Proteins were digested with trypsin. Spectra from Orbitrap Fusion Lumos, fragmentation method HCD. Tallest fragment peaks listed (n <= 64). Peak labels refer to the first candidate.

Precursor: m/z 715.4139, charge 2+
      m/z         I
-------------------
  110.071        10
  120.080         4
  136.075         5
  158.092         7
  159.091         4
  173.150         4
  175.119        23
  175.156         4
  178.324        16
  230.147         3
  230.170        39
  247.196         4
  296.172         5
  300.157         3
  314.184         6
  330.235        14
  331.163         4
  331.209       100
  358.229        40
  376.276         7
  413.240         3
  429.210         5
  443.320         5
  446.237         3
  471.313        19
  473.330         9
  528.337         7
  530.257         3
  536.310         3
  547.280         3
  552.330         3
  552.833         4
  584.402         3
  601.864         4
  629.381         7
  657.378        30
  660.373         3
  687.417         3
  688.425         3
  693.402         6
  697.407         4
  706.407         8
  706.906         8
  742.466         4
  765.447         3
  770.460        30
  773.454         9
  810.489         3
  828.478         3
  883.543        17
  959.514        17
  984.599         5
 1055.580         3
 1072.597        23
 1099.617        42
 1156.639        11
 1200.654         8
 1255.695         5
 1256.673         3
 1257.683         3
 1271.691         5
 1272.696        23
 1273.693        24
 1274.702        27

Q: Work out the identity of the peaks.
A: {"175.119": "y1 +R", "331.209": "y3 +GV", "446.237": "y4 +D", "547.280": "y5 +T", "660.373": "y6 +L", "773.454": "y7 +L", "959.514": "y9 +GE", "1072.597": "y10 +L", "358.229": "b1 +(+229.16)-Q", "471.313": "b2 +L", "528.337": "b3 +G", "657.378": "b4 +E", "770.460": "b5 +L", "883.543": "b6 +L", "984.599": "b7 +T", "1099.617": "b8 +D", "1156.639": "b9 +G", "1255.695": "b10 +V", "158.092": "y1-NH3", "314.184": "y3-NH3", "429.210": "y4-NH3", "530.257": "y5-NH3", "1055.580": "y10-NH3", "330.235": "a1", "443.320": "a2", "629.381": "a4", "742.466": "a5", "706.407": "p-H2O(2+)", "706.906": "p-NH3(2+)", "300.157": "int LGE", "413.240": "int LGEL", "230.170": "tag ion"}

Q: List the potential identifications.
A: (+229.16)-QLGELLTDGVR - 0.99